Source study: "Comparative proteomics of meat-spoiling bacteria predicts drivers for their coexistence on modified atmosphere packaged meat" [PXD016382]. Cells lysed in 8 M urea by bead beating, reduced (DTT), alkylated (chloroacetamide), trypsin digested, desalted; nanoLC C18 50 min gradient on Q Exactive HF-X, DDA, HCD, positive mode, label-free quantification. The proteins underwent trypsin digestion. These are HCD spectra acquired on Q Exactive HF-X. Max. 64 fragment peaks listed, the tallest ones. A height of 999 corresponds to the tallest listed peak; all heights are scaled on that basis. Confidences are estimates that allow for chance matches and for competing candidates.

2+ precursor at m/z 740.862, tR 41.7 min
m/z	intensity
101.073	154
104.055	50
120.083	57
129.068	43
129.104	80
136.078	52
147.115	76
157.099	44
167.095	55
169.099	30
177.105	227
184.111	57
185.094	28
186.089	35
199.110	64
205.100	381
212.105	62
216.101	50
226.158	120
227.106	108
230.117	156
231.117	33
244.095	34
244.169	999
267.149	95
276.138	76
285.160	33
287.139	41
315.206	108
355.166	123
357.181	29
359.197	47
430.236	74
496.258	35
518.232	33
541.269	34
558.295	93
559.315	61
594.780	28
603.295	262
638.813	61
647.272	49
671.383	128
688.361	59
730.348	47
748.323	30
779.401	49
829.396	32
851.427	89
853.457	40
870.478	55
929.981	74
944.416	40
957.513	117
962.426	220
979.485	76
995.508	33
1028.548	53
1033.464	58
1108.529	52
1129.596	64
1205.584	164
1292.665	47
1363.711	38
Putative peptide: GFAPEQYETVDPK (confidence 0.99)
Modified residues: none; Chemical formula: C67H97N15O23; Share of listed intensity explained: 61%; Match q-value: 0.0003; Measured neutral mass: 1479.709 Da; Order not fixed by the main ion series: G1-F2, T9-V10
Peaks accounted for: {"immonium Q": 101.073, "immonium F": 120.083, "y1-H2O": 129.104, "immonium Y": 136.078, "y1": 147.115, "internal-AP": 169.099, "a2": 177.105, "internal-PE-CO": 199.110, "b2": 205.100, "y2-H2O": 226.158, "internal-PE": 227.106, "y2": 244.169, "b3": 276.138, "internal-PEQ": 355.166, "y3": 359.197, "internal-PEQY": 518.232, "y5": 559.315, "y10-NH3++": 594.780, "y10++": 603.295, "y11++": 638.813, "internal-PEQYE": 647.272, "y6": 688.361, "internal-PEQYET": 748.323, "y7": 851.427, "y8": 979.485, "y9": 1108.529, "y10": 1205.584}